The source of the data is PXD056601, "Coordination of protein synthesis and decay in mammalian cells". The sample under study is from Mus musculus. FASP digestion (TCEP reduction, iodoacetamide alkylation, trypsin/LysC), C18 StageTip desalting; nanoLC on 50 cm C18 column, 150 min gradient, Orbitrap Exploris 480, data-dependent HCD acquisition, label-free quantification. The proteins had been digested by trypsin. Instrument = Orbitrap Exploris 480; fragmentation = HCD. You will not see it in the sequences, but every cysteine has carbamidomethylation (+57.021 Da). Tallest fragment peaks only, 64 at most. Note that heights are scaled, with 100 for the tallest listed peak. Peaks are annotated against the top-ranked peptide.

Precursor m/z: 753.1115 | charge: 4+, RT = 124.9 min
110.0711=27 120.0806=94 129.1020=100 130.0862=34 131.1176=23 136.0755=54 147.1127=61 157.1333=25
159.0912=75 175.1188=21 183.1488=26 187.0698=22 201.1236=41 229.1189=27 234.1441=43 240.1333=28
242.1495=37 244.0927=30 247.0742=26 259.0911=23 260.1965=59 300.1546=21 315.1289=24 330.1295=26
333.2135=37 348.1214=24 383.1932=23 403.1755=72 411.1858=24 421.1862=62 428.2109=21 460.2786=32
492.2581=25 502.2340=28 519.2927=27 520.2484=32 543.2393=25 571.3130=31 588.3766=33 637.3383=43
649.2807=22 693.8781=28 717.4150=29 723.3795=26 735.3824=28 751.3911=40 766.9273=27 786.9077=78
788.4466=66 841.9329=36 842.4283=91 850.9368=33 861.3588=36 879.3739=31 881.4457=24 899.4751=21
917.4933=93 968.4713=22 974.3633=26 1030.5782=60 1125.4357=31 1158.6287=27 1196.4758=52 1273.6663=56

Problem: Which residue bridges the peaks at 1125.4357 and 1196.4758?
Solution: The step is 71.0401; alanine (A) has residue mass 71.0371 and matches it.

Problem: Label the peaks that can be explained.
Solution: {"y(1) +K": 147.1127, "y(2) +L": 260.1965, "y(4) +AE": 460.2786, "y(5) +K": 588.3766, "y(6) +E": 717.4150, "y(7) +A": 788.4466, "y(8) +E": 917.4933, "y(9) +L": 1030.5782, "y(10) +Q": 1158.6287, "y(11) +D": 1273.6663, "y(11) 2+": 637.3383, "y(12) 2+ +I": 693.8781, "y(13) 2+ +D": 751.3911, "y(14) 2+ +A": 786.9077, "y(15) 2+ +Q": 850.9368, "b(5)": 649.2807, "b(7) +ET": 879.3739, "b(9) +MD": 1125.4357, "b(10) +A": 1196.4758, "y(1)-H2O": 129.1020, "y(1)-NH3": 130.0862, "y(8)-H2O": 899.4751, "y(10)-NH3 2+": 571.3130, "y(15)-H2O 2+": 841.9329, "y(15)-NH3 2+": 842.4283, "b(2)-H2O": 240.1333, "b(4)-H2O": 502.2340, "b(7)-H2O": 861.3588, "int(DA)": 187.0698, "int(DI-CO)": 201.1236, "int(DI)": 229.1189, "int(LQ)": 242.1495, "int(DQ)": 244.0927, "int(MD)": 247.0742, "int(EE)": 259.0911, "int(DAL)": 300.1546, "int(QAD)": 315.1289, "int(EAE)": 330.1295, "int(TMD)": 348.1214, "int(DALQ)": 428.2109, "imm(F)": 120.0806}

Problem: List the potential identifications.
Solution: EKDFEETMDALQADIDQLEAEKAELK (confidence 0.99)

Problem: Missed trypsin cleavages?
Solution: Yes; the enzyme missed 2, after K2 and K22.